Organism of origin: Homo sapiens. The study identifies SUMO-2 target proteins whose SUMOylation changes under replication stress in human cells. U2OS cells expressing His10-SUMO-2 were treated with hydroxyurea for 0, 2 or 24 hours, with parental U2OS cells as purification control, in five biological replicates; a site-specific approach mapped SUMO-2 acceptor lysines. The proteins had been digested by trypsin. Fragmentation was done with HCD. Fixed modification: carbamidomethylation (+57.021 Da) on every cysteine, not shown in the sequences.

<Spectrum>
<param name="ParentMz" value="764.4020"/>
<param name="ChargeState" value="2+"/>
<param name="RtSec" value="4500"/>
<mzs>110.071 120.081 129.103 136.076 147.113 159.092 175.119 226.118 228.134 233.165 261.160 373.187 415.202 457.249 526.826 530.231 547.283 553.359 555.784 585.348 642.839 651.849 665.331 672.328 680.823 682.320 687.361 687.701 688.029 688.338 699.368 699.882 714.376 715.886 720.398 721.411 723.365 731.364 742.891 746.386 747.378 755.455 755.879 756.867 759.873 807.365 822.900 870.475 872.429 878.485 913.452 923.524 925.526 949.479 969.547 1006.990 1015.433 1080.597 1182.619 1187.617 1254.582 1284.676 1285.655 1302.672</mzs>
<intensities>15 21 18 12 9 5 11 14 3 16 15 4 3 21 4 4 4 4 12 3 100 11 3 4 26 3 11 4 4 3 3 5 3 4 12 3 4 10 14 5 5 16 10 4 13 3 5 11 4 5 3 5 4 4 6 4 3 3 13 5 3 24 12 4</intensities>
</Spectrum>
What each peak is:
mz,ion
175.119,y(1) +R
457.249,y(4) +PGQ
585.348,y(5) +K
755.455,y(7) +GL
870.475,y(8) +D
969.547,y(9) +V
1187.617,y(11) +SM
1284.676,y(12) +P
642.839,y(12)++
699.368,y(13)++ +I
226.118,b(2)-H2O
755.879,prec-NH3++
415.202,int(PSMV)
530.231,int(PSMVD)
Call: [+43.0058]-SIPSMVDGLKPGQR 99%
Modifications: carbamylation on the N-terminus; Mass error: +1.3 ppm; Matched intensity: 39%; Bond coverage: 9 of 13; From protein: DNA topoisomerase 2-alpha (TOP2A, P11388); Species: Homo sapiens; Order not fixed by the main ion series: S4-M5, G8-L9, P11-Q13